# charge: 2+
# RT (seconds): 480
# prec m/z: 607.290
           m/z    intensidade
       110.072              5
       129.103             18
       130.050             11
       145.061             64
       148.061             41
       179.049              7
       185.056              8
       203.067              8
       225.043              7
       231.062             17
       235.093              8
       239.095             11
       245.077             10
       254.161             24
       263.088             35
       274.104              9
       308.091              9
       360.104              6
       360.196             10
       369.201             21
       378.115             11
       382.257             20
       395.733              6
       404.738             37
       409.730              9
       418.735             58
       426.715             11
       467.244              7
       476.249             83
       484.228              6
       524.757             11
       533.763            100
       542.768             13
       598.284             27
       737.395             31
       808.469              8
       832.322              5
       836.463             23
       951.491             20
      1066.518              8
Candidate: PRKPEEVDDE
Confidence in the match: secure
Could also be: nothing close
Mods: none; Elemental formula: C50H80N14O21; Share of listed intensity explained: 73%; Source protein: Ornithine transcarbamylase, mitochondrial (Otc, P11725); Stretches of unproven order: P1-R2, P4-E6
Matched peaks:
148.06,y1
263.09,y2
378.12,y3
832.32,y7
254.16,b2
382.26,b3
737.40,b6
369.20,b6²⁺
836.46,b7
418.74,b7²⁺
951.49,b8
476.25,b8²⁺
1066.52,b9
533.76,b9²⁺
130.05,y1-H2O
245.08,y2-H2O
360.10,y3-H2O
360.20,b6-H2O²⁺
409.73,b7-H2O²⁺
467.24,b8-H2O²⁺
524.76,b9-H2O²⁺
808.47,a7
598.28,p-H2O²⁺
203.07,internal DD-CO
231.06,internal DD

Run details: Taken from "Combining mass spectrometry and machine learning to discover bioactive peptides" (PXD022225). The sample under study is from Mus musculus. Sample preparation did not include digestion with a protease. Peptides were fragmented with HCD.